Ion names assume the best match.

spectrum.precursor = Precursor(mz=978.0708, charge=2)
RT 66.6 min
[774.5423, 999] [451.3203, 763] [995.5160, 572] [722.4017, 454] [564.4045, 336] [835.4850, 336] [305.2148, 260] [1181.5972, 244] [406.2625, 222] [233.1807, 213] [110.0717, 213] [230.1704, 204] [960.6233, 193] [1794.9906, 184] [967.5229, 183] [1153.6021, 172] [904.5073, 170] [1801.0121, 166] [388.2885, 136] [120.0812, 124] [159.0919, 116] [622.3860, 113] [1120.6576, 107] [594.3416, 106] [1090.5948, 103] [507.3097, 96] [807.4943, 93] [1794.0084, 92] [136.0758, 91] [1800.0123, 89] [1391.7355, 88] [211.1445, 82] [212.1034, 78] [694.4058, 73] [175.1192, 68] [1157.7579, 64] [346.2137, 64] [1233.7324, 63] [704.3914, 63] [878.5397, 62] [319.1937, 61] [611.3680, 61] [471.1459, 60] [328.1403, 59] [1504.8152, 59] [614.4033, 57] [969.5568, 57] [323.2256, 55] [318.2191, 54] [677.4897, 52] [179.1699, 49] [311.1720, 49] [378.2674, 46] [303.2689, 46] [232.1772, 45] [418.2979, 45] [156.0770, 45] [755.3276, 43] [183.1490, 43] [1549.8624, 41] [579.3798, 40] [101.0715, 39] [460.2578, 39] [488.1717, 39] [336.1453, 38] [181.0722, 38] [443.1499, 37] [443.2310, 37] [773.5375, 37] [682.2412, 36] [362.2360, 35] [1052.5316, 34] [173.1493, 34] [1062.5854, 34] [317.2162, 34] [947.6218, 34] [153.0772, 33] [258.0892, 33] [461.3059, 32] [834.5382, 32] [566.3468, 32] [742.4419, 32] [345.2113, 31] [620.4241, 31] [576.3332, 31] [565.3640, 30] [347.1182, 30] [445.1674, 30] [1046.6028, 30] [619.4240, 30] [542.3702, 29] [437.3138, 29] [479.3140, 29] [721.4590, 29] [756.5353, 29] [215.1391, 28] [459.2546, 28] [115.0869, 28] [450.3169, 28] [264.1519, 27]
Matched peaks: 451.3203 y1 +K[TMTpro], 564.4045 y2 +L, 677.4897 y3 +L, 774.5423 y4 +P, 960.6233 y5 +W, 1120.6576 y6 +C[Carbamidomethyl], 1233.7324 y7 +L, 1549.8624 y10 +TSQ, 406.2625 b1 +[TMTpro]-T, 507.3097 b2 +T, 594.3416 b3 +S, 722.4017 b4 +Q, 835.4850 b5 +L, 995.5160 b6 +C[Carbamidomethyl], 1181.5972 b7 +W, 1391.7355 b9 +PL, 1504.8152 b10 +L, 756.5353 y4-H2O, 576.3332 b3-H2O, 704.3914 b4-H2O, 378.2674 a1, 479.3140 a2, 566.3468 a3, 694.4058 a4, 807.4943 a5, 967.5229 a6, 1153.6021 a7, 969.5568 p-NH3^2+, 183.1490 PL-CO internal, 211.1445 PL internal, 347.1182 C[Carbamidomethyl]W internal, 101.0715 Imm-Q, 159.0919 Imm-W, 305.2148 tag ion
Putative peptide: [TMTpro]-TTSQLC[Carbamidomethyl]WPLLK[TMTpro]
ID confidence: high
Elemental formula: C77[13C]14H149N17[15N]4O23S; Precursor mass error: +3.2 ppm; Intensity explained: 60%; Bond coverage: 10 of 10; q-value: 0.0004; Species: Homo sapiens; Measured neutral mass: 1954.127 Da; Residues the ladder does not order: none

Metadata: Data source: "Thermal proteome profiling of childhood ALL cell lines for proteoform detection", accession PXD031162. The specimen is from Homo sapiens. Conditions of this sample: material: cells; health: childhood B cell precursor acute lymphoblastic leukemia; extract: soluble protein after heat treatment; fraction: 55. Protein digestion was performed with trypsin. MS/MS on Q Exactive HF, fragmentation by HCD.